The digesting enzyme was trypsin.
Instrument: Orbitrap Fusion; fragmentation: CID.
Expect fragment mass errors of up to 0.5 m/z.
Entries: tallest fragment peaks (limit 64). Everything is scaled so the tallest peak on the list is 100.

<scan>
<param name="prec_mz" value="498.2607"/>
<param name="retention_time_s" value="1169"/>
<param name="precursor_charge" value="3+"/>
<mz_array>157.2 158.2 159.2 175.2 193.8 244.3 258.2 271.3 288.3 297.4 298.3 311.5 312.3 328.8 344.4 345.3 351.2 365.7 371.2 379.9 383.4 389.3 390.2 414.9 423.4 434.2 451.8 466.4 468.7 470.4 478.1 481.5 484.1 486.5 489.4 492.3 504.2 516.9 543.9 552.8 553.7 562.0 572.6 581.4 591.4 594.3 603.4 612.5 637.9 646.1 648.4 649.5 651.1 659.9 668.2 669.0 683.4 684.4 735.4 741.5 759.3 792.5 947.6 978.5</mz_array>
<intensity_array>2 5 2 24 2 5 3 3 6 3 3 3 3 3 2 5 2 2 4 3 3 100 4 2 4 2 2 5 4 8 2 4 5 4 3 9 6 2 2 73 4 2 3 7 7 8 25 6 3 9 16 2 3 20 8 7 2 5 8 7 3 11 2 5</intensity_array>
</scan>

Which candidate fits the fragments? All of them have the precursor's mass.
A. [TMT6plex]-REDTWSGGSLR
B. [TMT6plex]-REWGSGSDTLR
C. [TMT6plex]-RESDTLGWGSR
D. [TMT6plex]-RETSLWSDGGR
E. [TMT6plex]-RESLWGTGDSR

Candidate B. The matched b and y ions number 8 for A, 19 for B, 8 for C, 6 for D and 8 for E.

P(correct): 99%
Identified fragments: y1 175.2, b2++ 258.2, y2 288.3, y3 389.3, y3 13C 390.2, b5++ 423.4, b6++ 451.8, prec-H2O+++ 492.3, b8++ 552.8, y5 591.4, b9++ 603.4, y6 648.4, y6 13C 649.5, b10++ 659.9, b3-NH3 684.4, y7 735.4, b4-NH3 741.5, y8 792.5, y9 978.5